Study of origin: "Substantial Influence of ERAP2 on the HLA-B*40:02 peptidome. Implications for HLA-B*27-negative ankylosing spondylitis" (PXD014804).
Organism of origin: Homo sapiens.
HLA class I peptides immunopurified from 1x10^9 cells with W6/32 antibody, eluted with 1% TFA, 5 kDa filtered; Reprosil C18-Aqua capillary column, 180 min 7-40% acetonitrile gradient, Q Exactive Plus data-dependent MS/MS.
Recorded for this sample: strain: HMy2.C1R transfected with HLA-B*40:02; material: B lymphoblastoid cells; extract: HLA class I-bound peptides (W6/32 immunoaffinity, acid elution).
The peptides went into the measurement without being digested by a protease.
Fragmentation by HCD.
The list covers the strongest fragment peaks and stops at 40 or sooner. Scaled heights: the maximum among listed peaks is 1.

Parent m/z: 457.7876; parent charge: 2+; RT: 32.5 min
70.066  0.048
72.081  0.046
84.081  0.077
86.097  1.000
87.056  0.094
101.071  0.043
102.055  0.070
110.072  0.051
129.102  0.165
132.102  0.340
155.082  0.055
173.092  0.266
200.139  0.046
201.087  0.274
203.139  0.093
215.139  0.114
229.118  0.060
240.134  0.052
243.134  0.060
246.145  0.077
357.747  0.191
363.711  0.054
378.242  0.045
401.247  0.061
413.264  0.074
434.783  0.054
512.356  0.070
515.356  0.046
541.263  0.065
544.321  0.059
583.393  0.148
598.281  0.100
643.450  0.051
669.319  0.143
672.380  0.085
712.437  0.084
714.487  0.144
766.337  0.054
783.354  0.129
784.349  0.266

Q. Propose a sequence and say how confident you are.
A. AEAKKLAAI
Certainty: 99%

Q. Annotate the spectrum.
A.
Imm-K-NH3	84.081
Imm-L/I	86.097
Imm-E	102.055
y1	132.102
a2	173.092
internal-AK	200.139
b2	201.087
y2	203.139
y7++	357.747
y8-H2O++	413.264
y5	515.356
y6	643.450
b7	712.437
y7	714.487

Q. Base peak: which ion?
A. The peak at m/z 86.097 belongs to Imm-L/I, i.e. the immonium ion of leucine or isoleucine.

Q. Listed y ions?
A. y1, y2, y5, y6 and y7.

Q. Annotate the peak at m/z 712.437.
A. m/z 712.437 is assigned as b7, that is, the first 7 residues (AEAKKLA), charge 1+.

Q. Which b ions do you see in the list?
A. b2 and b7.